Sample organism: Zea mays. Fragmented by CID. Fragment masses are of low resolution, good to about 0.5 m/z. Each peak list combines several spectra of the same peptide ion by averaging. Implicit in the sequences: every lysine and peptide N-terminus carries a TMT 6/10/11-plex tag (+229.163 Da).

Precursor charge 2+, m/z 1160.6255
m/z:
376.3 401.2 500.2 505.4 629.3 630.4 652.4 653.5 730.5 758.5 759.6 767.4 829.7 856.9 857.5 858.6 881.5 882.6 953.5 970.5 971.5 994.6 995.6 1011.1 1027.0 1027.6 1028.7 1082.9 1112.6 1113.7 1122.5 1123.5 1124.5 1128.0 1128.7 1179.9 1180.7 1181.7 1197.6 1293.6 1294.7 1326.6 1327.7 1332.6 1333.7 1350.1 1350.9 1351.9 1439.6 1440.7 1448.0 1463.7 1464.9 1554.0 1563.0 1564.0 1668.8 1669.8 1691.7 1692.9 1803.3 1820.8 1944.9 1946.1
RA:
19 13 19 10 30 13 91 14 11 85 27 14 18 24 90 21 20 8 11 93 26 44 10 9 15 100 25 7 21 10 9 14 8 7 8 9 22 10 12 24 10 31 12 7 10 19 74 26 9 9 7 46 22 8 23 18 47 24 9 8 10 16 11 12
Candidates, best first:
- NGVEEVLGLGELNDFEK (confidence 99%)
Elemental formula: C97[13C]8H168N22[15N]2O34; Calculated mass: 2319.2364 Da; Share of listed intensity explained: 87%; Cleavages seen: 14 of 16; Order not shown by the fragments: N1-G2, L9-G10
Peak identities:
y1 376.3
b2 401.2
b3 500.2
y2 505.4
b4 629.3
b4 13C 630.4
y3 652.4
y3 13C 653.5
a5 730.5
b5 758.5
b5 13C 759.6
y4 767.4
a6 829.7
b6 857.5
b6 13C 858.6
y5 881.5
y5 13C 882.6
b7-NH3 953.5
b7 970.5
b7 13C 971.5
y6 994.6
y6 13C 995.6
b8 1027.6
b8 13C 1028.7
y7 1123.5
y7 13C 1124.5
y8 or b10-NH3 1180.7
b10 1197.6
y9 1293.6
y9 13C 1294.7
b11 1326.6
b11 13C 1327.7
y10-H2O 1332.6
y10-NH3 1333.7
y10 1350.9
y10 13C 1351.9
y11 1463.7
y11 13C 1464.9
b13 1554.0
y12 1563.0
y12 13C 1564.0
b14 1668.8
b14 13C 1669.8
y13 1691.7
y13 13C 1692.9
y14 1820.8
b16 1944.9